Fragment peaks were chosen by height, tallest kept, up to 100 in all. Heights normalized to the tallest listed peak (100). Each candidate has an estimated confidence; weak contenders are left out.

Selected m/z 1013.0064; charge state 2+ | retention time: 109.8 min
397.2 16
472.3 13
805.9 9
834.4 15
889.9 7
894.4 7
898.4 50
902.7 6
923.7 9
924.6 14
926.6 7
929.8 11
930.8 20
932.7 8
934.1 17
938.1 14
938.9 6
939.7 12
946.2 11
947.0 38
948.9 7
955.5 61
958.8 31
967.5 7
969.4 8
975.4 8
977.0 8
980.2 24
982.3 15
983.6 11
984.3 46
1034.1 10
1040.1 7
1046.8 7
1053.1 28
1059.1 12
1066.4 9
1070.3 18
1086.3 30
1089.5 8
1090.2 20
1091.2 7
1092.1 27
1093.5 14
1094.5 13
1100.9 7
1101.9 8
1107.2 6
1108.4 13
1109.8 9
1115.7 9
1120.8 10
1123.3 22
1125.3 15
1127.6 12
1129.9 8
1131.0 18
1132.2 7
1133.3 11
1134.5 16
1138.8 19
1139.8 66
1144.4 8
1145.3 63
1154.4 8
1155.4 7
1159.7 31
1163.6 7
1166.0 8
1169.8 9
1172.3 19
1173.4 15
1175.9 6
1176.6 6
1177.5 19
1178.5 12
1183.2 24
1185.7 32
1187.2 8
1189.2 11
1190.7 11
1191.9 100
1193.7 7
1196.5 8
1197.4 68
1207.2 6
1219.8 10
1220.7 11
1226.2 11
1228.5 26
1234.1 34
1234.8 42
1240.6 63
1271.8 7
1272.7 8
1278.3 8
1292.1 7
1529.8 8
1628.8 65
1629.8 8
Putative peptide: DIQYGKEPNNPWSVPALP [0.90]
PTMs: none; Elemental formula: C93H137N23O28; Precursor mass error: -1.0 ppm; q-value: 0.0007; Taxon: Schizosaccharomyces pombe; Neutral mass: 2023.998 Da
Fragment assignments: 397.2 = y(4), 834.4 = b(7), 955.5 = y(17)(2+) or b(17)(2+), 1159.7 = b(10), 1191.9 = y(11), 1529.8 = b(13), 1628.8 = b(14), 1629.8 = b(14) isotope

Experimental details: This sample is of Schizosaccharomyces pombe OY26 origin. Recorded for this sample: strain: oy26; material: whole cell lysate; extract: in-gel digest with AspN. Peptides were generated by digestion with Asp-N. Tandem mass spectra were obtained on LTQ Orbitrap Elite by means of CID fragmentation. Low-resolution MS/MS; allow 0.5 m/z on fragment masses.